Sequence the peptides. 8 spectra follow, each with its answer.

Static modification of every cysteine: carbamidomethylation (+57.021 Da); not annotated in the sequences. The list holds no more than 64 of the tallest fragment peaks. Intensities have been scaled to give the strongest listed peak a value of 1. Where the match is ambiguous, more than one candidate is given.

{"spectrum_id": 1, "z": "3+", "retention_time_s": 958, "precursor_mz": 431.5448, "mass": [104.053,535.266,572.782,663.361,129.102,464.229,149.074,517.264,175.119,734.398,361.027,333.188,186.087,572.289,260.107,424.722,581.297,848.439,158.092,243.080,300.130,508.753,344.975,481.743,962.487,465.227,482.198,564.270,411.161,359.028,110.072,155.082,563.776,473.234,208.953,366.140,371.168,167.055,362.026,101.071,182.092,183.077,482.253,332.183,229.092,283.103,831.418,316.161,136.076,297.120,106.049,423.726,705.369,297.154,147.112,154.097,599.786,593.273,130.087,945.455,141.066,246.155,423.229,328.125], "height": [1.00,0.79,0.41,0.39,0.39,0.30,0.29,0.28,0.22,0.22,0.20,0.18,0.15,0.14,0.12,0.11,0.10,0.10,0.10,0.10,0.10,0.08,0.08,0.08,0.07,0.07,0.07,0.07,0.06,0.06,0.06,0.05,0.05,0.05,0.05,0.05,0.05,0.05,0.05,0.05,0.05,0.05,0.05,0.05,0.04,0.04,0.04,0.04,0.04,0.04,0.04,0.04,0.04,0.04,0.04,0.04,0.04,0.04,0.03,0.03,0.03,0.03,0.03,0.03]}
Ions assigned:
- 175.119: y1
- 246.155: y2
- 333.188: y3
- 464.229: y4
- 535.266: y5
- 663.361: y6
- 332.183: y6²⁺
- 734.398: y7
- 848.439: y8
- 424.722: y8²⁺
- 962.487: y9
- 481.743: y9²⁺
- 517.264: y10²⁺
- 581.297: y11²⁺
- 260.107: b2
- 158.092: y1-NH3
- 316.161: y3-NH3
- 831.418: y8-NH3
- 945.455: y9-NH3
- 473.234: y9-NH3²⁺
- 508.753: y10-NH3²⁺
- 572.289: y11-H2O²⁺
- 572.782: y11-NH3²⁺
- 243.080: b2-NH3
- 371.168: b7-NH3²⁺
- 186.087: AN internal
- 229.092: NN internal
- 300.130: ANN internal
- 101.071: Q immonium
- 104.053: M immonium
Possible sequences:
- MQANNAKAMSAR, secure, 99%

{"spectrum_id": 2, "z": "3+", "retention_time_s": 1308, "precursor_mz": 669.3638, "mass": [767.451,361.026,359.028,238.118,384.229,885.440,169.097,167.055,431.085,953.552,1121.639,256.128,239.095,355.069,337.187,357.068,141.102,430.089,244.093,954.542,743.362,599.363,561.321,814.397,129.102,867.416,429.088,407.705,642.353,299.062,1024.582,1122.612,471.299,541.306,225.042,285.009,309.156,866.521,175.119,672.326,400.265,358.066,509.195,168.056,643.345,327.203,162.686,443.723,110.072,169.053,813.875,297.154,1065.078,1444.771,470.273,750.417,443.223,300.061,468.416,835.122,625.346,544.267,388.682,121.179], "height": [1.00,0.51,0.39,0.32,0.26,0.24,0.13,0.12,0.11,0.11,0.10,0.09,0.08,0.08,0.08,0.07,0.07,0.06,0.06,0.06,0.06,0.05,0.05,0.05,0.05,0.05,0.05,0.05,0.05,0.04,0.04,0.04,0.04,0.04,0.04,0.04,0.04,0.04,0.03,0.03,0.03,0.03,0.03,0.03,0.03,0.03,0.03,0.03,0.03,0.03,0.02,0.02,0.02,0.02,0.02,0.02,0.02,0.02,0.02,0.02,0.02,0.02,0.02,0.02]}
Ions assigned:
- 175.119: y1
- 400.265: y3
- 471.299: y4
- 599.363: y5
- 767.451: y7
- 384.229: y7²⁺
- 866.521: y8
- 953.552: y9
- 1024.582: y10
- 1121.639: y11
- 561.321: y11²⁺
- 244.093: b2
- 544.267: b5
- 672.326: b6
- 743.362: b7
- 814.397: b8
- 407.705: b8²⁺
- 885.440: b9
- 443.223: b9²⁺
- 750.417: y7-NH3
- 867.416: b9-H2O
- 141.102: AP-CO internal
- 169.097: AP internal
- 238.118: PAS-H2O internal
- 256.128: PAS internal
- 297.154: PAQ internal
Possible sequences:
- DQTKAQAAAPASVPAQAPKR, secure, 99%

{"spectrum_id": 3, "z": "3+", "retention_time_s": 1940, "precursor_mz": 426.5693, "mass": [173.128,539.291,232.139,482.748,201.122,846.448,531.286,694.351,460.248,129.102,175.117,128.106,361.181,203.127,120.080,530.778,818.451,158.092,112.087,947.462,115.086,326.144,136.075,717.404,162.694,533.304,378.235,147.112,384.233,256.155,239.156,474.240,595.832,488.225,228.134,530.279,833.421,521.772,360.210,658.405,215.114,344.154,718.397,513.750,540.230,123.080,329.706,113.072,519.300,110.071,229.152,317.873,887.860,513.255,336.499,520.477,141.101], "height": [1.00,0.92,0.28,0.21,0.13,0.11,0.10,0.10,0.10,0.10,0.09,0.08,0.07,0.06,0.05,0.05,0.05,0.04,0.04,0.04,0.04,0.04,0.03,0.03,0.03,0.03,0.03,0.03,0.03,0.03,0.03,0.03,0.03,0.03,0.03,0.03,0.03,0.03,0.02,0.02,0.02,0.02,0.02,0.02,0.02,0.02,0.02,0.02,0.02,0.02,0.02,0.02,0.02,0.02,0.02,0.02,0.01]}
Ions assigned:
- 175.117: y1
- 232.139: y2
- 361.181: y3
- 460.248: y4
- 531.286: y5
- 694.351: y6
- 482.748: y8²⁺
- 539.291: y9²⁺
- 595.832: y10²⁺
- 201.122: b2
- 818.451: b7
- 158.092: y1-NH3
- 215.114: y2-NH3
- 344.154: y3-NH3
- 833.421: y7-NH3
- 947.462: y8-NH3
- 474.240: y8-NH3²⁺
- 530.778: y9-NH3²⁺
- 173.128: a2
- 228.134: LN internal
- 384.233: LNR internal
- 112.087: R-NH3 immonium
- 136.075: Y immonium
Possible sequences:
- SLLNRYAVEGR, secure, 99%

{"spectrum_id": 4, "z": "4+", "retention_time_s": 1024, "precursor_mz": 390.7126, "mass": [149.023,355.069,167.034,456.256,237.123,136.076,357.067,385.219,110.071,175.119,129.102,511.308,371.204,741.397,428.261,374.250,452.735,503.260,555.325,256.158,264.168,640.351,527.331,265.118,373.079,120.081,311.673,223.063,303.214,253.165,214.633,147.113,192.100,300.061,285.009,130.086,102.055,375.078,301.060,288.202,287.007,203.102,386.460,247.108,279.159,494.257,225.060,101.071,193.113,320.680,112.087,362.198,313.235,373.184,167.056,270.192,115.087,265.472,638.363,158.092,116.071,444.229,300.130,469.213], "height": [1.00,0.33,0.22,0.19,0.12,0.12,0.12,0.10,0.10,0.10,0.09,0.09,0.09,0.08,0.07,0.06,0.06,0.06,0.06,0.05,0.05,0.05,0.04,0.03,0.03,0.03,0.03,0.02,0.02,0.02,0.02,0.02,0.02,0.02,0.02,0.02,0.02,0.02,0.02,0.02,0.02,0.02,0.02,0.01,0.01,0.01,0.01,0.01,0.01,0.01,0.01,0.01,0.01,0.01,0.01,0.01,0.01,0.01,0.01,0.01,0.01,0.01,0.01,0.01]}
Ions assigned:
- 175.119: y1
- 640.351: b6
- 320.680: b6²⁺
- 741.397: b7
- 371.204: b7²⁺
- 452.735: b8²⁺
- 158.092: y1-NH3
- 311.673: b6-H2O²⁺
- 362.198: b7-H2O²⁺
- 444.229: b8-NH3²⁺
- 386.460: parent-NH3⁴⁺
- 102.055: E immonium
- 112.087: R-NH3 immonium
- 136.076: Y immonium
Possible sequences:
- RPEGSLTYRVPER, probable, 90%

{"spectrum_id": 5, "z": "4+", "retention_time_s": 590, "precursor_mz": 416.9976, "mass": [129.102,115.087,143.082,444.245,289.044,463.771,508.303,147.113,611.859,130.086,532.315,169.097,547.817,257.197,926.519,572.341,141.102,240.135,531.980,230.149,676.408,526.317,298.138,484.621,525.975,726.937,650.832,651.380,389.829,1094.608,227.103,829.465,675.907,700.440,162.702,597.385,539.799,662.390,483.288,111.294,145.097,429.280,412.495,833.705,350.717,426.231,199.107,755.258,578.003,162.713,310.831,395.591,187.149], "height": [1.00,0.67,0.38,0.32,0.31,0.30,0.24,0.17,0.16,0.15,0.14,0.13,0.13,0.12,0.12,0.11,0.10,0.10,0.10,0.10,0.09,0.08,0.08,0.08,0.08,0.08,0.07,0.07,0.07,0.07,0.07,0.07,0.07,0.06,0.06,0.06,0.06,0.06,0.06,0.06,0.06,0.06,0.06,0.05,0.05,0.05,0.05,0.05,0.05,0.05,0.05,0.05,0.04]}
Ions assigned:
- 147.113: y1
- 444.245: y4
- 572.341: y5
- 700.440: y6
- 350.717: y6²⁺
- 829.465: y7
- 926.519: y8
- 463.771: y8²⁺
- 1094.608: y10
- 547.817: y10²⁺
- 611.859: y11²⁺
- 675.907: y12²⁺
- 484.621: y13³⁺
- 508.303: y14³⁺
- 531.980: y15³⁺
- 143.082: b2
- 129.102: y1-H2O
- 130.086: y1-NH3
- 426.231: b5-NH3
- 651.380: b7-NH3
- 115.087: a2
- 412.495: parent-H2O⁴⁺
- 141.102: PA-CO internal
- 169.097: PA internal
- 199.107: PE-CO internal
- 227.103: PE internal
- 230.149: TK internal
- 257.197: KK internal
- 298.138: APE internal
- 429.280: ATKK internal
- 483.288: PEKK internal
- 532.315: y15³⁺ isotope
- 676.408: y12²⁺ isotope
Possible sequences:
- AAATKKPAPEKKPAEK, secure, 99%

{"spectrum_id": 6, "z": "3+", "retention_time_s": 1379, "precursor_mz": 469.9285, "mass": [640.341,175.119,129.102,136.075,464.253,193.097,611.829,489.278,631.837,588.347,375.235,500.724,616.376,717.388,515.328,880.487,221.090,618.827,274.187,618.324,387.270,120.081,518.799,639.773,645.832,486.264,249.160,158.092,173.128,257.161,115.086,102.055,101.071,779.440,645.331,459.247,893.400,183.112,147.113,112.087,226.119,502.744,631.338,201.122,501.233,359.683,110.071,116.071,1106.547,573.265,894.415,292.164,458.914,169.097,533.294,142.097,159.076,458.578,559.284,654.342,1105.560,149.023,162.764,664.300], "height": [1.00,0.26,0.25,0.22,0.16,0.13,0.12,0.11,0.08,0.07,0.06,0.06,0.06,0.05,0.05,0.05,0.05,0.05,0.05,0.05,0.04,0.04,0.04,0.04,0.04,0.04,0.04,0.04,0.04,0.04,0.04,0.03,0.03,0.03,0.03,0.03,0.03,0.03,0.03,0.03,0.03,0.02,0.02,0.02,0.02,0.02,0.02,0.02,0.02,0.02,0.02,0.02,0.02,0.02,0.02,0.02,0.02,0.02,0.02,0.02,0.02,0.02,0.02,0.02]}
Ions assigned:
- 175.119: y1
- 274.187: y2
- 387.270: y3
- 515.328: y4
- 616.376: y5
- 779.440: y6
- 880.487: y7
- 518.799: y8²⁺
- 611.829: y10²⁺
- 640.341: y11²⁺
- 158.092: y1-NH3
- 257.161: y2-NH3
- 631.338: y11-H2O²⁺
- 169.097: b2-NH3
- 226.119: b3-NH3
- 502.744: b9-NH3²⁺
- 559.284: b10-NH3²⁺
- 464.253: parent-NH3³⁺
- 101.071: Q immonium
- 102.055: E immonium
- 112.087: R-NH3 immonium
- 136.075: Y immonium
Possible sequences:
- KGGERTYTQLVR, secure, 99%

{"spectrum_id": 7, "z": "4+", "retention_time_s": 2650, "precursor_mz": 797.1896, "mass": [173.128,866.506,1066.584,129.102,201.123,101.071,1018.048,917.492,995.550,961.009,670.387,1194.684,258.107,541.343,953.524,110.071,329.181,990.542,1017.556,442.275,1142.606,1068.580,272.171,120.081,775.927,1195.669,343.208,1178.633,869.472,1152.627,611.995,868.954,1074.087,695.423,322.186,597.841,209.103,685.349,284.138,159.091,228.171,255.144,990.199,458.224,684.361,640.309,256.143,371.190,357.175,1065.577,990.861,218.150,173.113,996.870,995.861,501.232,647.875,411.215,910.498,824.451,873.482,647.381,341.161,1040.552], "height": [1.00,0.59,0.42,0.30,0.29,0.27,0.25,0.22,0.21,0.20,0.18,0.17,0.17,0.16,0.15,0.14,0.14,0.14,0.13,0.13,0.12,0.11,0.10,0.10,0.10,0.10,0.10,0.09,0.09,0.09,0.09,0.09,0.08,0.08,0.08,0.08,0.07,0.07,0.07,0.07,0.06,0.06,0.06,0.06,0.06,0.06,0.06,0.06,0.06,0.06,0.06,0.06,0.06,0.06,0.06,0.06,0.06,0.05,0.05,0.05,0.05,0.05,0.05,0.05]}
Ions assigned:
- 272.171: y2
- 343.208: y3
- 442.275: y4
- 541.343: y5
- 670.387: y6
- 866.506: y8
- 995.550: y9
- 1066.584: y10
- 1194.684: y11
- 597.841: y11²⁺
- 647.381: y12²⁺
- 775.927: y15²⁺
- 868.954: y16²⁺
- 917.492: y17²⁺
- 611.995: y17³⁺
- 961.009: y18²⁺
- 1017.556: y19²⁺
- 1074.087: y20²⁺
- 1142.606: y21²⁺
- 995.861: y27³⁺
- 201.123: b2
- 329.181: b3
- 458.224: b4
- 1152.627: b10
- 255.144: y2-NH3
- 1065.577: y20-NH3²⁺
- 873.482: b16-H2O²⁺
- 173.128: a2
- 209.103: AH internal
- 228.171: VK internal
- 256.143: PW-CO internal
- 258.107: QE internal
- 284.138: PW internal
- 322.186: LAH internal
- 341.161: PWG internal
- 357.175: GAEV internal
- 371.190: LQE internal
- 640.309: PWGAEV internal
- 101.071: Q immonium
- 110.071: H immonium
- 120.081: F immonium
- 159.091: W immonium
Possible sequences:
- SLQELFLAHILSPWGAEVKAEPVEVVAPR, secure, 99%

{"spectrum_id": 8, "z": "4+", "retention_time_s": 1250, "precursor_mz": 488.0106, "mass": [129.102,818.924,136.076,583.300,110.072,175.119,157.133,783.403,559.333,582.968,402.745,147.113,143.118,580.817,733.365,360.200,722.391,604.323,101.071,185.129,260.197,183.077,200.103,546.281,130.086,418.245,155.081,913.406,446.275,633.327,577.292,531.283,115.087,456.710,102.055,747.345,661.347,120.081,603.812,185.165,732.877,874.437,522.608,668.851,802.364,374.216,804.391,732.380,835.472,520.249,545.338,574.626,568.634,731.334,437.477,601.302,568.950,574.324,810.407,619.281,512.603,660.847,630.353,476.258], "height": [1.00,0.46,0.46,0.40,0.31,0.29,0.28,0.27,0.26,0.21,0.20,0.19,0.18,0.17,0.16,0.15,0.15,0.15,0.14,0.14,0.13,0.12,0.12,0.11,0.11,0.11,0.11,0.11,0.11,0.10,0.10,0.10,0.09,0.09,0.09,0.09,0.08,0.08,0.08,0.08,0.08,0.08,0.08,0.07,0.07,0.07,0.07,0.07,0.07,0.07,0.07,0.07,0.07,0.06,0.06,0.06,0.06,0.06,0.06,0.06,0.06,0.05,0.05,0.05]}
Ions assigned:
- 175.119: y1
- 360.200: y3
- 559.333: y5
- 722.391: y6
- 835.472: y7
- 418.245: y7²⁺
- 604.323: y10²⁺
- 668.851: y11²⁺
- 732.877: y12²⁺
- 783.403: y13²⁺
- 522.608: y13³⁺
- 818.924: y14²⁺
- 546.281: y14³⁺
- 185.129: b2
- 810.407: y14-NH3²⁺
- 874.437: y15-NH3²⁺
- 157.133: a2
- 101.071: Q immonium
- 102.055: E immonium
- 136.076: Y immonium
Possible sequences:
- LAQATQERTDLYAKQGR, secure, 99%

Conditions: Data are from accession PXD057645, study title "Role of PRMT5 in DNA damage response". The origin of the sample is Homo sapiens. Experimental condition: treatment: untreated. Digested with trypsin. MS/MS on Orbitrap Exploris 240, fragmentation by HCD.